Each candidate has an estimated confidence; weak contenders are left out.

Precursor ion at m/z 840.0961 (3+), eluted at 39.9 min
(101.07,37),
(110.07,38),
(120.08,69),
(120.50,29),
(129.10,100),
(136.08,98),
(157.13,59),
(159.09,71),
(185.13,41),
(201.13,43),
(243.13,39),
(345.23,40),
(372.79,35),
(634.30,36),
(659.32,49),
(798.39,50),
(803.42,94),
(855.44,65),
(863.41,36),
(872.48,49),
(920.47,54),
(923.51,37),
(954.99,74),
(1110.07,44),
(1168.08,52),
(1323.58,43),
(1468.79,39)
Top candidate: AIDPNVALEDEM[Oxidation]GFKLAVEDLGR
Probability correct: 0.90
Modified residues: oxidation on M12; Chemical formula: C109H176N28O38S; Mass error: +9.7 ppm; Explained intensity: 35%; Backbone bonds with an ion: 6 of 22; Source protein: Transcription termination/antitermination protein NusA (nusA, A0A4P6HLR2); Neutral mass: 2517.266 Da; Residues the ladder does not order: A1-I2, P4-V6, A7-E9, D10-K15, L16-D20, L21-R23
Peak identities: 954.99 (y17(2+)) | 120.08 (imm. F) | 855.44 (y8-17) | 157.13 (a2) | 798.39 (y14(2+)) | 872.48 (y8) | 1110.07 (y20(2+)) | 185.13 (b2) | 345.23 (y3)

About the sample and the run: Label-free proteomics of sulfate-reducing bacteria grown on different alcohols as electron donors, with lactate as a non-alcohol control, to identify the alcohol dehydrogenases and aldehyde oxidoreductases used. Desulfofundulus kuznetsovii TPOSR was grown on methanol, ethanol, propanediols, butanol, pentanol and heptanol, with and without cobalt and vitamin B12. Desulfofundulus australicum and Solidesulfovibrio carbinolicus were grown on methanol, ethanol and lactate, in biological triplicates. The sample: material: cells; genotype: wild type; treatment: electron donor: ethanol; dose: 20 mM; medium: sulfate basal medium with cobalt and vitamin B12; time: mid-exponential phase. The enzyme used for digestion was trypsin. Instrument: Orbitrap Exploris 480; fragmentation: HCD.